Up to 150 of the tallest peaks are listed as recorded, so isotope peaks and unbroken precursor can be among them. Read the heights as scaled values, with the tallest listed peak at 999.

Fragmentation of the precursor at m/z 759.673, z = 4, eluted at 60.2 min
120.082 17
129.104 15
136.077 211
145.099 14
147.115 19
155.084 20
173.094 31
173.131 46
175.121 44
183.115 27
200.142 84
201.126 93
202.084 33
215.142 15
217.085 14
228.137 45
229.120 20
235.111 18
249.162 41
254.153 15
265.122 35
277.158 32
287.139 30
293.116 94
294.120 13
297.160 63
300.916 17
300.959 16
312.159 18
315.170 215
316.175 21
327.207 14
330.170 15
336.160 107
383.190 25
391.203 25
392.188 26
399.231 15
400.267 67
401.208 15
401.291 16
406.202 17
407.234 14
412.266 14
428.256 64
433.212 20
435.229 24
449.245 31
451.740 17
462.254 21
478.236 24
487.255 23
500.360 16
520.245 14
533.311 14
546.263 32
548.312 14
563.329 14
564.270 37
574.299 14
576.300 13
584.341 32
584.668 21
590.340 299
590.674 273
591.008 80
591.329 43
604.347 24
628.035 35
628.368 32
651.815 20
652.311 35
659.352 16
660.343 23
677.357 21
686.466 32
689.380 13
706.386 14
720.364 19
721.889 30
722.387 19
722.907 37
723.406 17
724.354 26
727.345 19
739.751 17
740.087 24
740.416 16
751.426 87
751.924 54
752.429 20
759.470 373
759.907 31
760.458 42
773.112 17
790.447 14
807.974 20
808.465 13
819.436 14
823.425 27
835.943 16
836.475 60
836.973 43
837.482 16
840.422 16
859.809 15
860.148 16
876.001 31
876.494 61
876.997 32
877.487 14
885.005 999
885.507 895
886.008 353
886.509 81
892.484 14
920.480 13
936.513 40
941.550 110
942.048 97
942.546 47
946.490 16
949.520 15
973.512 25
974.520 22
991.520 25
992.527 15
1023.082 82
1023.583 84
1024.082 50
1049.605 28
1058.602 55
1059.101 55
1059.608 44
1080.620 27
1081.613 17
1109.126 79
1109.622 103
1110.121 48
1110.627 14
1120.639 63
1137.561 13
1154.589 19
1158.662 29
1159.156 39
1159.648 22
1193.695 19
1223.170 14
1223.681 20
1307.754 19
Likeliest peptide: LSNLYEVTAYIPGIGHNLQEHSVVLIR
P(correct): 0.99
Other possibilities: none
Calculated monoisotopic mass: 3034.6240 Da
Bonds covered: 21 of 26
Protein: Small ribosomal subunit protein uS12 (rpsL, A0AB35G0L6)
Position in protein: 70-96
Assigned peaks: 136.08 -> Y immonium | 155.08 -> int PG | 173.13 -> a2 | 175.12 -> y1 | 183.12 -> b2-H2O | 200.14 -> int NL-CO | 201.13 -> b2 | 202.08 -> int SN | 228.14 -> int NL | 229.12 -> int EV | 235.11 -> int AY | 249.16 -> int LY-CO | 265.12 -> int YE-CO | 277.16 -> int LY | 293.12 -> int YE | 294.12 -> int YE 13C | 297.16 -> b3-H2O | 312.16 -> int EVT-H2O | 315.17 -> b3 | 316.18 -> b3 13C | 330.17 -> int EVT | 336.16 -> int TAY | 391.20 -> int NLY | 392.19 -> int YEV | 401.21 -> int EVTA | 401.29 -> y3 | 406.20 -> int LYE | 412.27 -> y7++ | 428.26 -> b4 | 435.23 -> int VTAY | 449.25 -> int TAYI | 462.25 -> int PGIGH | 478.24 -> int SNLY | 500.36 -> y4 | 520.25 -> int NLYE | 574.30 -> b5-NH3 | 576.30 -> int PGIGHN | 590.34 -> y16+++ | 590.67 -> y16+++ 13C | 591.01 -> y16+++ 13C2 | 628.04 -> y17+++ | 628.37 -> y17+++ 13C | 686.47 -> y6 | 720.36 -> b6 | 722.91 -> y12++ | 723.41 -> y12++ 13C | 739.75 -> y20+++ | 740.09 -> y20+++ 13C | 740.42 -> y20+++ 13C2 | 751.43 -> y13++ | 751.92 -> y13++ 13C | 752.43 -> y13++ 13C2 | 807.97 -> y14++ | 819.44 -> b7 | 836.48 -> y15++ | 836.97 -> y15++ 13C | 837.48 -> y15++ 13C2 | 876.00 -> y16-H2O++ | 876.49 -> y16-NH3++ | 877.00 -> y16-NH3++ 13C | 885.01 -> y16++ | 885.51 -> y16++ 13C | 886.01 -> y16++ 13C2 | 886.51 -> y16++ 13C3 | 892.48 -> a8 | 920.48 -> b8 | 941.55 -> y17++ | 942.05 -> y17++ 13C | 942.55 -> y17++ 13C2 | 973.51 -> b9-H2O | 974.52 -> b9-H2O 13C | 991.52 -> b9 | 992.53 -> b9 13C | 1023.08 -> y18++ | 1023.58 -> y18++ 13C | 1024.08 -> y18++ 13C2 | 1049.61 -> y19-H2O++ | 1058.60 -> y19++ | 1059.10 -> y19++ 13C | 1059.61 -> y19++ 13C2 | 1080.62 -> y9 | 1109.13 -> y20++ | 1109.62 -> y20++ 13C | 1110.12 -> y20++ 13C2 | 1110.63 -> y20++ 13C3 | 1137.56 -> b10-NH3 | 1154.59 -> b10 | 1158.66 -> y21++ | 1159.16 -> y21++ 13C | 1159.65 -> y21++ 13C2 | 1223.17 -> y22++ | 1223.68 -> y22++ 13C | 1307.75 -> y11
Likely co-fragmented peptide: TANIALLVYEDGIK (2+, m/z 760.43): 147.12 -> y1 | 173.09 -> b2 | 287.14 -> b3 | 823.43 -> y7 | 936.51 -> y8 | 1120.64 -> y10

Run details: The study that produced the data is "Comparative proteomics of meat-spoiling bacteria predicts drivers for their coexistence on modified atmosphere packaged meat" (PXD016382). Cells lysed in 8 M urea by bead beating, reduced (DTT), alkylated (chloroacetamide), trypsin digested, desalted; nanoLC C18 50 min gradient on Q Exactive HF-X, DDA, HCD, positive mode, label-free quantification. Experimental condition: material: bacterial cells; medium: meat simulation medium; time: exponential growth phase. The sample was digested using trypsin. Mass spectrometer: Q Exactive HF-X. Fragmentation method: HCD.